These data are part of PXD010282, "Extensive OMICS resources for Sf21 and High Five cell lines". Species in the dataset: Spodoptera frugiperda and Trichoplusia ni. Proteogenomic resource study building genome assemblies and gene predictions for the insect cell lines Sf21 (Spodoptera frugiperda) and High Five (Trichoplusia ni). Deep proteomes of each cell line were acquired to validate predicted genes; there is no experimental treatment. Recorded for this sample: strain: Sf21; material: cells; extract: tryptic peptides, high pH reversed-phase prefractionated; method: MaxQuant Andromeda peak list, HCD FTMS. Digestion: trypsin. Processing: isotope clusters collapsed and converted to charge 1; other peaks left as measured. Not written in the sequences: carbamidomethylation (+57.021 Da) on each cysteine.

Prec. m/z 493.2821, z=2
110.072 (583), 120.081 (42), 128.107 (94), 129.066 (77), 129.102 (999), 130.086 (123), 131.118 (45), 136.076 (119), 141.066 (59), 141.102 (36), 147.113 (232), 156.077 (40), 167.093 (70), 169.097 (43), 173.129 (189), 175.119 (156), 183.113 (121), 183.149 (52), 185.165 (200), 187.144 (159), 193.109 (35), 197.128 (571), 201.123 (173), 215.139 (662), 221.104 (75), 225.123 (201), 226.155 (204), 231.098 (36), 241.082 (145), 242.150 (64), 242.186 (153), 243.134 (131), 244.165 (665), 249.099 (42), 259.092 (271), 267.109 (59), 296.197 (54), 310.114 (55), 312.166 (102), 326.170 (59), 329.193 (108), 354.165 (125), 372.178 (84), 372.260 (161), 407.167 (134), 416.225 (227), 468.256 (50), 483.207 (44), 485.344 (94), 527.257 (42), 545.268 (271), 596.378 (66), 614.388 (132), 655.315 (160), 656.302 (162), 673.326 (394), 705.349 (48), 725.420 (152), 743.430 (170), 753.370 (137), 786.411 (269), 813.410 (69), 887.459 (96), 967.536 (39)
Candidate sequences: {"ELEELKPK": "secure, 99%"}
Modified residues: none; Monoisotopic mass: 984.5492 Da; Bond coverage: 6 of 7; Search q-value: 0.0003; Measured neutral mass: 984.550 Da
Peak assignments: {"y1-18": 129.10, "y1-17": 130.09, "y1": 147.11, "a2": 215.14, "b2-18": 225.12, "y2-18": 226.16, "b2": 243.13, "y2": 244.17, "b3-18": 354.17, "b3": 372.18, "y3": 372.26, "b4-18": 483.21, "y4": 485.34, "y5-18": 596.38, "y5": 614.39, "y6-18": 725.42, "y6": 743.43}